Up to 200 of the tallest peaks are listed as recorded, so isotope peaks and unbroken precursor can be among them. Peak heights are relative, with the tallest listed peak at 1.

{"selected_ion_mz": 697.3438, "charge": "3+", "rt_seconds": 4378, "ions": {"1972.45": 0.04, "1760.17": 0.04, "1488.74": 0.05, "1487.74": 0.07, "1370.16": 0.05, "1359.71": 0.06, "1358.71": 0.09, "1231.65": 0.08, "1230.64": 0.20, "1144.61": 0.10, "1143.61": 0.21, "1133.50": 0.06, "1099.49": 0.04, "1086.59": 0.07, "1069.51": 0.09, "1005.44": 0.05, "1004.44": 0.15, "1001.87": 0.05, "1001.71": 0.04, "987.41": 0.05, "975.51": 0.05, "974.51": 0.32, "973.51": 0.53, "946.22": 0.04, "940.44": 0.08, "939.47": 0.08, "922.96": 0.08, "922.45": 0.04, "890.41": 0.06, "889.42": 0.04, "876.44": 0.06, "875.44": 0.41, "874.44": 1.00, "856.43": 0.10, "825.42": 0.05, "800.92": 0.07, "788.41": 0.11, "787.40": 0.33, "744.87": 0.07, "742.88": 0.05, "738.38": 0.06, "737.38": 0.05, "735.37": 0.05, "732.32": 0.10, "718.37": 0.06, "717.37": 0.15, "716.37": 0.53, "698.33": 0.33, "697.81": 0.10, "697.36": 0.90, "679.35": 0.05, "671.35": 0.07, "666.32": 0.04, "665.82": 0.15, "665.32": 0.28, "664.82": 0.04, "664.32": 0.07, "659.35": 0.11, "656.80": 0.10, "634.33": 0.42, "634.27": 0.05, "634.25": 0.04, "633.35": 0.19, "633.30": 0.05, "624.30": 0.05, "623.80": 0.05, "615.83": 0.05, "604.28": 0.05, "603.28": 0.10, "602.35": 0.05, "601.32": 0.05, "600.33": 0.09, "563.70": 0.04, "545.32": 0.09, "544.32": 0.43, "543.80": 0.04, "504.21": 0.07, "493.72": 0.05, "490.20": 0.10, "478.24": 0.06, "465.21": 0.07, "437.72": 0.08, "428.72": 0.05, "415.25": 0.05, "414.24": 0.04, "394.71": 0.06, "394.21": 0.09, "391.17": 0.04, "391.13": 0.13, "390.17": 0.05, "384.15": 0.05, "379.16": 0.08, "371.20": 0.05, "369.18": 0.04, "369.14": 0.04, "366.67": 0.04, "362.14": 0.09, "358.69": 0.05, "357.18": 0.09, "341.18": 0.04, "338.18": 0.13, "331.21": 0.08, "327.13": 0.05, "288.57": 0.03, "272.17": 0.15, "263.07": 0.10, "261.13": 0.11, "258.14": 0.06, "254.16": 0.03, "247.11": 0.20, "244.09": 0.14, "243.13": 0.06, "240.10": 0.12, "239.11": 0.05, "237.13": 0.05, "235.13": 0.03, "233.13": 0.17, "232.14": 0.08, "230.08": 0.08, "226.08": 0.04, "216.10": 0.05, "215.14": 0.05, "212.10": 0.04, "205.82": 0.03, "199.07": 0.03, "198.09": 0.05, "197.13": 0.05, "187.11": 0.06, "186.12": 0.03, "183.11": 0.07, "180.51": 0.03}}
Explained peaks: 183.11 [b2-CH4SO]; 187.11 [internal VS]; 198.09 [internal QS-H2O]; 215.14 [internal LE-CO]; 216.10 [internal QS]; 243.13 [internal LE]; 244.09 [internal DQ]; 247.11 [b2]; 254.16 [y2-H2O]; 258.14 [internal SGI]; 263.07 [internal M(+15.99)D]; 272.17 [y2]; 357.18 [internal DQL]; 358.69 [y7^2]; 362.14 [b3]; 371.20 [internal QLE]; 391.13 [internal M(+15.99)DQ]; 394.21 [y8^2]; 394.71 [y8^2 13C]; 428.72 [y9-H2O^2]; 437.72 [y9^2]; 490.20 [b4]; 543.80 [y11^2]; 544.32 [y5]; 545.32 [y5 13C]; 603.28 [b5]; 604.28 [b5 13C]; 615.83 [y13^2]; 659.35 [y6]; 716.37 [y7]; 717.37 [y7 13C]; 718.37 [y7 13C2]; 732.32 [b6]; 735.37 [y15-H2O^2]; 787.40 [y8]; 788.41 [y8 13C]; 800.92 [y16^2]; 856.43 [y9-H2O]; 874.44 [y9]; 875.44 [y9 13C]; 876.44 [y9 13C2]; 922.45 [y18^2]; 922.96 [y18^2 13C]; 973.51 [y10]; 974.51 [y10 13C]; 975.51 [y10 13C2]; 987.41 [b9-NH3]; 1004.44 [b9]; 1005.44 [b9 13C]; 1086.59 [y11]; 1143.61 [y12]; 1144.61 [y12 13C]; 1230.64 [y13]; 1231.65 [y13 13C]; 1358.71 [y14]; 1359.71 [y14 13C]; 1487.74 [y15]; 1488.74 [y15 13C]
Proposed sequence: VM(+15.99)DQLEQSGIVSAGDGSKPR (0.99)
Molecular formula: C85H144N26O33S | Calculated mass: 2089.0110 Da | Explained intensity: 56% | Bond coverage: 15 of 19 | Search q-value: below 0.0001 | Protein match: DNA translocase FtsK (ftsK, Q8KBK0) | Precursor neutral mass: 2089.010 Da | Stretches of unproven order: V1-M2, G16-K18, P19-R20
Apparently also in the isolation window: M(+15.99)LENSHWM(+15.99)VGR (2+, m/z 696.31): 232.14 [y2]; 261.13 [b2]; 331.21 [y3]; 390.17 [b3]; 478.24 [y4]; 504.21 [b4]; 664.32 [y5]

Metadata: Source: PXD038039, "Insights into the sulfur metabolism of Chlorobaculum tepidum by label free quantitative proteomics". This sample is of Chlorobaculum tepidum TLS origin. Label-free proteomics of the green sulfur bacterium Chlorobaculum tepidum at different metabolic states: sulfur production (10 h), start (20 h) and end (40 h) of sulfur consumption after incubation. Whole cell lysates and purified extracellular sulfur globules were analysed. Experimental condition: material: whole cell lysate; time: 20 hours post incubation. For digestion, trypsin was used. The technique used to fragment the peptides was HCD.